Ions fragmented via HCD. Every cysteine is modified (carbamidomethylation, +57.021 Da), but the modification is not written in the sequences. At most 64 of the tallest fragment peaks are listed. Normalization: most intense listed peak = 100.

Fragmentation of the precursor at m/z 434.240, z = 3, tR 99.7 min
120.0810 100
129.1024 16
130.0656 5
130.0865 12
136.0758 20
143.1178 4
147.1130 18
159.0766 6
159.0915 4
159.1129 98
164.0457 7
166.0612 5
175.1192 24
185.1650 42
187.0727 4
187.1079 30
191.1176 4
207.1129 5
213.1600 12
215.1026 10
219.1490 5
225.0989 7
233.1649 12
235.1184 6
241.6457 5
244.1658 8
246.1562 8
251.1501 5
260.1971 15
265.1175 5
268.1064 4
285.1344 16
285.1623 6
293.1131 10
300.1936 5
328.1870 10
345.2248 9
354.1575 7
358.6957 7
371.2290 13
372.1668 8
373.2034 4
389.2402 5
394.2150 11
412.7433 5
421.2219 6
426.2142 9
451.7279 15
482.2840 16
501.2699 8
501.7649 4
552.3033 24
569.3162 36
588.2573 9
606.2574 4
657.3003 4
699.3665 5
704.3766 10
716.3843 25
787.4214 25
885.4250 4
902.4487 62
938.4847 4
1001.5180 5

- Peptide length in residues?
  Residue count: 12.

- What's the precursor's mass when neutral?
  Neutral mass: 1299.698 Da; formula: (m/z − 1.00728) × 3.

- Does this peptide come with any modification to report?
  Modifications to report: none.

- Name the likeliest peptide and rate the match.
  {"SVLVDAFSHVAR": "99%"}

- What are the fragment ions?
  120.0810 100 imm F
129.1024 16 ?
130.0656 5 ?
130.0865 12 ?
136.0758 20 ?
143.1178 4 ?
147.1130 18 ?
159.0766 6 int(DA-CO)
159.0915 4 ?
159.1129 98 a2
164.0457 7 ?
166.0612 5 ?
175.1192 24 y1
185.1650 42 int(VL-CO)
187.0727 4 int(DA)
187.1079 30 b2
191.1176 4 ?
207.1129 5 ?
213.1600 12 int(VL)
215.1026 10 int(VD)
219.1490 5 ?
225.0989 7 int(SH)
233.1649 12 ?
235.1184 6 ?
241.6457 5 y4 2+
244.1658 8 ?
246.1562 8 y2
251.1501 5 ?
260.1971 15 ?
265.1175 5 ?
268.1064 4 ?
285.1344 16 ?
285.1623 6 y5 2+
293.1131 10 ?
300.1936 5 b3
328.1870 10 int(LVD)
345.2248 9 y3
354.1575 7 int(FSH-H2O)
358.6957 7 y6 2+
371.2290 13 ?
372.1668 8 int(FSH)
373.2034 4 ?
389.2402 5 ?
394.2150 11 y7 2+
412.7433 5 ?
421.2219 6 ?
426.2142 9 ?
451.7279 15 y8 2+
482.2840 16 y4
501.2699 8 ?
501.7649 4 ?
552.3033 24 ?
569.3162 36 y5
588.2573 9 ?
606.2574 4 ?
657.3003 4 ?
699.3665 5 ?
704.3766 10 ?
716.3843 25 y6
787.4214 25 y7
885.4250 4 y8-NH3
902.4487 62 y8
938.4847 4 ?
1001.5180 5 y9

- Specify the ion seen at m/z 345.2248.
  It is y3 at m/z 345.2248: the last 3 residues (VAR), charge 1+.

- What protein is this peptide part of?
  Regulation of nuclear pre-mRNA domain-containing protein 1B (RPRD1B, Q9NQG5), residues 83 to 94.